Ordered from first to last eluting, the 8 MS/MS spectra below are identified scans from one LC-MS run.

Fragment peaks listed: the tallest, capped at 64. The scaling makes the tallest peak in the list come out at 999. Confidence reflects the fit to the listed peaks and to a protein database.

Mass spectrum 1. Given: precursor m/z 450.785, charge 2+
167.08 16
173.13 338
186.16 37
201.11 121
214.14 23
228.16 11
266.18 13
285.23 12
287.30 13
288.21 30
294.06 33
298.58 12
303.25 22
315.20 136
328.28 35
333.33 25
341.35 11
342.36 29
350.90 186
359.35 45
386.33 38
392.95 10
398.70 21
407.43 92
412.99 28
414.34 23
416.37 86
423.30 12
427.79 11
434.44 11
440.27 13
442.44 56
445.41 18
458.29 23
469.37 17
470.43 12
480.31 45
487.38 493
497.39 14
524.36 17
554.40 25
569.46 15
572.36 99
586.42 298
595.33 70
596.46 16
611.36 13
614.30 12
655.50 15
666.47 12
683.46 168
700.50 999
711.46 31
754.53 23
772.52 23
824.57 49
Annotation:
303.25  y2
416.37  y3
487.38  y4
586.42  y5
700.50  y6
350.90  y6++
407.43  y7++
201.11  b2
315.20  b3
414.34  b4
754.53  b7
683.46  y6-NH3
173.13  a2
386.33  a4
Possible identities:
- SLNVALRK: 99%

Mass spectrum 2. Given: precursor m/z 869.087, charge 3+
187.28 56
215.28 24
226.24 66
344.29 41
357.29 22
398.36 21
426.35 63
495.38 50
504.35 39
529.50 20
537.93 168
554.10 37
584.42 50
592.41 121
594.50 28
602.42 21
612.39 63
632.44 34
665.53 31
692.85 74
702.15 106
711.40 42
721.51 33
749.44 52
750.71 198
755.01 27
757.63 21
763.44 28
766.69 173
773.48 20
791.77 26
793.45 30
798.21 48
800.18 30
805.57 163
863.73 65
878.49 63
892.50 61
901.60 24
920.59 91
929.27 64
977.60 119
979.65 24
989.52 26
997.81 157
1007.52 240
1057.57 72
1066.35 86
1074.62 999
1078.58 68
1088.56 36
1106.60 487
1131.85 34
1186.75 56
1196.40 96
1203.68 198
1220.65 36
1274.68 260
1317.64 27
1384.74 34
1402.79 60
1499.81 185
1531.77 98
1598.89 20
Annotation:
592.41  y5
805.57  y7
920.59  y8
977.60  y9
1074.62  y10
1274.68  y12
1499.81  y14
750.71  y14++
1598.89  y15
800.18  y15++
929.27  y17++
997.81  y18++
1066.35  y19++
1131.85  y20++
1196.40  y21++
215.28  b2
344.29  b3
612.39  b5
749.44  b6
878.49  b7
1007.52  b8
504.35  b8++
1106.60  b9
1531.77  b13
766.69  b13++
989.52  b8-H2O
1088.56  b9-H2O
757.63  b13-H2O++
187.28  a2
584.42  a5
1078.58  a9
537.93  y10++ or b14-H2O+++
702.15  y13++ or b12++
1203.68  y11 or b10
Possible identities:
- TIEMHHEEVPKAEPGDNVGFNVR: 99%

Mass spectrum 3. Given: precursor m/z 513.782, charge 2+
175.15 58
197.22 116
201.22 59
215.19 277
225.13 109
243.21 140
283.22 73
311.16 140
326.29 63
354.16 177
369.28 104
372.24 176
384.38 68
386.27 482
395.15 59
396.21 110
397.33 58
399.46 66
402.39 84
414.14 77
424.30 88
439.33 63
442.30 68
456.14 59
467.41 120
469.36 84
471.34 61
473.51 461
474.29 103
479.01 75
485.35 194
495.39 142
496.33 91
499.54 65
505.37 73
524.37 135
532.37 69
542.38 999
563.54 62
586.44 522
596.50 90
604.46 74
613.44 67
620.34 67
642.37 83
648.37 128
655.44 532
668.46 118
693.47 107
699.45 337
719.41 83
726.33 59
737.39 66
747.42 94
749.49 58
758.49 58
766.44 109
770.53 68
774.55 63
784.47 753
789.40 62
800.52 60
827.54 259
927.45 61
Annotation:
175.15  y1
386.27  y3
542.38  y5
655.44  y6
784.47  y7
243.21  b2
372.24  b3
369.28  y3-NH3
766.44  y7-H2O
225.13  b2-H2O
354.16  b3-H2O
524.37  b5-H2O
215.19  a2
613.44  a6
485.35  y4 or b4
Possible identities:
- EIEIGVPNR: 99%

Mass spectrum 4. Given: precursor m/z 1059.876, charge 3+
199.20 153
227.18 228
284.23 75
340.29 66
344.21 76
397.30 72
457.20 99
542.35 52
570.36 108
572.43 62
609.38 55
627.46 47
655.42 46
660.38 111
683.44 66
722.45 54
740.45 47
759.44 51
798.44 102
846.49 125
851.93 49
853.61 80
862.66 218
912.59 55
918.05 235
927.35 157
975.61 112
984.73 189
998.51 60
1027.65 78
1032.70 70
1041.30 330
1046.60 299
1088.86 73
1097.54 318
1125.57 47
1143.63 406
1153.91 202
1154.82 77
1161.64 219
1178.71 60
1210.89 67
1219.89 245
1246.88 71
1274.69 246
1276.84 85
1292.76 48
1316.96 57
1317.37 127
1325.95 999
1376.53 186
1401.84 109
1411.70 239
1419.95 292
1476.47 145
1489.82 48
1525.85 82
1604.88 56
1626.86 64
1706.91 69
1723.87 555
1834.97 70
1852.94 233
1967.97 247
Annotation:
660.38  y5
759.44  y6
846.49  y7
975.61  y8
1046.60  y9
1161.64  y10
1274.69  y11
1411.70  y12
1525.85  y13
1626.86  y14
1723.87  y15
862.66  y15++
1852.94  y16
927.35  y16++
1967.97  y17
1041.30  y18++
1153.91  y20++
1219.89  y21++
851.93  y22+++
1325.95  y23++
1376.53  y24++
1419.95  y25++
1476.47  y26++
227.18  b2
340.29  b3
740.45  b7
1143.63  y10-H2O
1706.91  y15-NH3
1834.97  y16-H2O
722.45  b7-H2O
199.20  a2
853.61  y15-H2O++ or b8-H2O
918.05  y24+++ or y16-H2O++
1097.54  y19++ or b10
Possible identities:
- LLLSTPDMLLLDEPTNHLDAESVGWLER: 99%

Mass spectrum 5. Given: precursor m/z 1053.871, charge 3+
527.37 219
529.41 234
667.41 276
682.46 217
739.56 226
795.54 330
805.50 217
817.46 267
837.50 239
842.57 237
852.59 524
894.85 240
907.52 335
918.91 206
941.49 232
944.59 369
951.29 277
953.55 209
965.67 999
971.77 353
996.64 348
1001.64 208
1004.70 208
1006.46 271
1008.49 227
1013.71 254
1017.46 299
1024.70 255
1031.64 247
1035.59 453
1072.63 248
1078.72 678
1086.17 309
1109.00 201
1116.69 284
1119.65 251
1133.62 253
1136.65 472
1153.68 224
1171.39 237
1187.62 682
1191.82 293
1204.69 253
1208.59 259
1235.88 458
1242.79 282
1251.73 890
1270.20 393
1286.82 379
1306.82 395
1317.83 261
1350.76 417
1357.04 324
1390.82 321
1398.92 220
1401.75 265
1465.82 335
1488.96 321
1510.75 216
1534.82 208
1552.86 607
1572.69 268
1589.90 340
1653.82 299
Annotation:
529.41  y4
805.50  y6
1035.59  y8
1136.65  y9
1251.73  y10
1350.76  y11
1465.82  y12
1552.86  y13
1653.82  y14
527.37  b5
739.56  b7
852.59  b8
965.67  b9
1078.72  b10
1191.82  b11
1306.82  b12
1242.79  b23++
1119.65  y9-NH3
1534.82  y13-H2O
1488.96  b14-H2O
795.54  b15-H2O++
Possible identities:
- AVLKDPDLLILDEATSDVDTETEM[Oxidation]LIQR: 99%

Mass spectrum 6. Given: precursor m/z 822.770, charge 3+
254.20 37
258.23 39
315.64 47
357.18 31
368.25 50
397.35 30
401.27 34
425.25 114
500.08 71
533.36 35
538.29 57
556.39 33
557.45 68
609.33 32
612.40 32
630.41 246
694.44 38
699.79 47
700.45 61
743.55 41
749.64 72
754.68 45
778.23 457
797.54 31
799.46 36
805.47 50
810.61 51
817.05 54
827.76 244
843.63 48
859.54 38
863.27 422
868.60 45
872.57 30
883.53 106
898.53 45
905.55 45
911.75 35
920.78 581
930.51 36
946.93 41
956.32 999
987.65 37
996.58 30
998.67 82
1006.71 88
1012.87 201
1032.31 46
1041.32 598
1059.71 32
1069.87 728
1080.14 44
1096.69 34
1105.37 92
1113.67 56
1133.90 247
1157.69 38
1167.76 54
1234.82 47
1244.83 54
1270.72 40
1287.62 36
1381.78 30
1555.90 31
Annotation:
743.55  y6
998.67  y9
1113.67  y10
557.45  y10++
699.79  y13++
749.64  y14++
778.23  y15++
827.76  y16++
863.27  y17++
920.78  y18++
956.32  y19++
1012.87  y20++
1041.32  y21++
1069.87  y22++
1105.37  y23++
1133.90  y24++
258.23  b3
556.39  b7
797.54  y7-NH3
1381.78  y13-NH3
368.25  b5-H2O
425.25  b6-H2O
538.29  b7-H2O
609.33  b8-H2O
Possible identities:
- EAGAGGLADAVGVAVDDLAAAELVRR: 99%

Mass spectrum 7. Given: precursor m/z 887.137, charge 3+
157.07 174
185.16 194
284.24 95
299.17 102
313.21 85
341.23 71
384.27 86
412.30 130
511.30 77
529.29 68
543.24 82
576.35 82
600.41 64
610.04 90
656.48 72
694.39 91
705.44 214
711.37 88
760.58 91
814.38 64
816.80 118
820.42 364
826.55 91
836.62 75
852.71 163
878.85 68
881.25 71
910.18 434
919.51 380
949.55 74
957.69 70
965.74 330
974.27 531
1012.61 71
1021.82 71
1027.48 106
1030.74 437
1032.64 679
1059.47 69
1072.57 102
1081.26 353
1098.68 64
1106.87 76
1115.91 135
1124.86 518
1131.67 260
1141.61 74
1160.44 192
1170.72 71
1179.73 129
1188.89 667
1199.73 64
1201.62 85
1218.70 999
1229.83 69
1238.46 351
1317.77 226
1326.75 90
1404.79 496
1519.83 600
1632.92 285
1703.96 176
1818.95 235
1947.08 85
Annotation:
576.35  y4
705.44  y5
820.42  y6
919.51  y7
1032.64  y8
1131.67  y9
1218.70  y10
610.04  y10++
1317.77  y11
1404.79  y12
1519.83  y13
760.58  y13++
1632.92  y14
816.80  y14++
1703.96  y15
852.71  y15++
1818.95  y16
910.18  y16++
1947.08  y17
974.27  y17++
1030.74  y18++
1081.26  y19++
1124.86  y20++
1160.44  y21++
1188.89  y22++
1238.46  y23++
185.16  b2
284.24  b3
341.23  b4
412.30  b5
600.41  b7
1027.48  b11
814.38  b17++
1201.62  y10-NH3
1021.82  y18-H2O++
1179.73  y22-H2O++
313.21  a4
384.27  a5
157.07  y1-H2O or a2
881.25  p-H2O+++
Possible identities:
- AIVGASTLQDALDSVSVLVDEC[Carbamidomethyl]KIR: 99%

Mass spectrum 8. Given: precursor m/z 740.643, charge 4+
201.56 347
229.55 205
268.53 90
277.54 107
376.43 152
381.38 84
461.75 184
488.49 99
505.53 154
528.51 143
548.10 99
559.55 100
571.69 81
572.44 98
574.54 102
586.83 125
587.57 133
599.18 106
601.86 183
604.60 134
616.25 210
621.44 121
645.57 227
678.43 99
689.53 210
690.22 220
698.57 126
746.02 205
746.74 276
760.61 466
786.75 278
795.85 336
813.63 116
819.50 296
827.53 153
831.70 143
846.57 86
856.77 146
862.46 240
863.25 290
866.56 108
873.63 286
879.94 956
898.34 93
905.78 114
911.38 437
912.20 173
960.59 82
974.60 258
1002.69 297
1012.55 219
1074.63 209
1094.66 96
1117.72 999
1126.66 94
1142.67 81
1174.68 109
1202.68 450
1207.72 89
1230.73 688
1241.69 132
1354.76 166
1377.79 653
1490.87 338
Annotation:
574.54  y5
645.57  y6
760.61  y7
873.63  y8
1002.69  y9
1117.72  y10
559.55  y10++
1230.73  y11
1377.79  y12
689.53  y12++
1490.87  y13
746.02  y13++
795.85  y14++
879.94  y16++
586.83  y16+++
819.50  y22+++
862.46  y23+++
911.38  y24+++
376.43  b3
960.59  b8
1074.63  b9
1202.68  b10
601.86  b10++
1174.68  a10
Possible identities:
- DLFEVARENQPAVLFIDEIDAIASKR: 99%

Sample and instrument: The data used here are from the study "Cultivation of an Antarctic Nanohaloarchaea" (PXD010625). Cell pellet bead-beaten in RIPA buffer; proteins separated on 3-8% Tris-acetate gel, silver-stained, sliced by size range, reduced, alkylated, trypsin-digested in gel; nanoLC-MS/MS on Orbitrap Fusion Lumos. Experimental condition: run type: fraction series; organism: Candidatus Nanohaloarchaeum antarcticus with Halorubrum lacusprofundi (enrichment co-culture); material: cells (whole cell protein extract); extract: SDS-PAGE gel slice, in-gel trypsin digest; fraction: gel slice 52-95 kDa. Proteolysis was carried out with trypsin. Recorded on Orbitrap Fusion Lumos. Fragment m/z values are accurate only to about 0.5.